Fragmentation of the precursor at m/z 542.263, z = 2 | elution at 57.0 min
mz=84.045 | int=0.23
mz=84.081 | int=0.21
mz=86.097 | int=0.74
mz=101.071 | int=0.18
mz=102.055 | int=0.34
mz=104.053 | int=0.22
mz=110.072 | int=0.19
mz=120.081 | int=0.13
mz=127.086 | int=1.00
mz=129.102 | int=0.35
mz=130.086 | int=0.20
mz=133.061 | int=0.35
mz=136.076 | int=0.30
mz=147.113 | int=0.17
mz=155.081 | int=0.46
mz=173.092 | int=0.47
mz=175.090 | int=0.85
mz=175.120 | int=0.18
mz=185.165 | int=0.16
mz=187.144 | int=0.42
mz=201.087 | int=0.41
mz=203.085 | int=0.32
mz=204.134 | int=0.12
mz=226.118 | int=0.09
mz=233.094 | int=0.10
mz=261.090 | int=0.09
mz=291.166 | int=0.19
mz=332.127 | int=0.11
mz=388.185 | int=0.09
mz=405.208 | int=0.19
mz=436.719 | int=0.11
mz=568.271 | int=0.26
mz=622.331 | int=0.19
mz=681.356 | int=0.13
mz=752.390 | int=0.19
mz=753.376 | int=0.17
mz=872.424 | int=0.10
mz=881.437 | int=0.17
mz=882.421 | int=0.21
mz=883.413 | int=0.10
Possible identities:
1. AMEALYNSGK (fairly high, 90%)
PTMs: none
Elemental formula: C46H74N12O16S
Monoisotopic mass: 1082.5066 Da
Explained intensity: 61%
Residues whose order the peaks leave open: A1-M2
Peak labels:
84.045 imm. E-H2O
84.081 imm. K-NH3
86.097 imm. L/I
102.055 imm. E
104.053 imm. M
129.102 y1-H2O
130.086 y1-NH3
136.076 imm. Y
147.113 y1
173.092 int EA-CO
175.090 a2
201.087 int EA
203.085 b2
204.134 y2
233.094 int ME-CO
261.090 int ME
291.166 y3
332.127 b3
388.185 y4-NH3
405.208 y4
568.271 y5
681.356 y6
752.390 y7
881.437 y8

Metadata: Organism: Glycine max. Sample details: material: leaf; setting: growth chamber, vermiculite; time: 28 days after planting. For digestion, trypsin was used. Tandem mass spectra were obtained on Q Exactive HF.